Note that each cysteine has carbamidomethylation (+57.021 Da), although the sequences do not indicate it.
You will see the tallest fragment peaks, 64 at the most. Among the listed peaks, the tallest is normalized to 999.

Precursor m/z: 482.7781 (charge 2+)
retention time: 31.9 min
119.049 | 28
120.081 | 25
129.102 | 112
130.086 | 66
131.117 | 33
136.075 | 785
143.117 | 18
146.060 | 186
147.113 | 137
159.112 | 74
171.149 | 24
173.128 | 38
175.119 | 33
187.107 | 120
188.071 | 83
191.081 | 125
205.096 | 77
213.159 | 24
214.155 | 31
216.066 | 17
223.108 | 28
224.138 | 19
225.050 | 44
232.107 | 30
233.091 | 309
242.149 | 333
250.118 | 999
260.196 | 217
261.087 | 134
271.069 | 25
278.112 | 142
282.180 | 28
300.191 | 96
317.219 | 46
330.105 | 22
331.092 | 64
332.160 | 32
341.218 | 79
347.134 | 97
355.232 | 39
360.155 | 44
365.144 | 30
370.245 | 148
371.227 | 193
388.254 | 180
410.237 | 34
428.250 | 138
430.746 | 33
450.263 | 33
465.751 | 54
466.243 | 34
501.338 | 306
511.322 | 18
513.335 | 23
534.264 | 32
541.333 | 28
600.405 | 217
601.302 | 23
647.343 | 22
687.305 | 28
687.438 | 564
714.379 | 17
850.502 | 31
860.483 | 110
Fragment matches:
mz,ion
147.113,y1
260.196,y2
388.254,y3
501.338,y4
600.405,y5
687.438,y6
850.502,y7
278.112,b2
365.144,b3
129.102,y1-H2O
130.086,y1-NH3
370.245,y3-H2O
371.227,y3-NH3
261.087,b2-NH3
347.134,b3-H2O
250.118,a2
159.112,int SV-CO
187.107,int SV
213.159,int VI
214.155,int IQ-CO
242.149,int IQ
282.180,int SVI-H2O
300.191,int SVI
341.218,int VIQ
355.232,int IQL
428.250,int SVIQ
136.075,Y immonium
First choice: NYSVIQLK, secure
PTMs: none; Precursor error: +2.8 ppm; Share of listed intensity explained: 74%; Bond coverage: 7 of 7; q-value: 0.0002; Neutral mass: 963.542 Da

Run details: For digestion, trypsin was used. Setup: Q Exactive, HCD.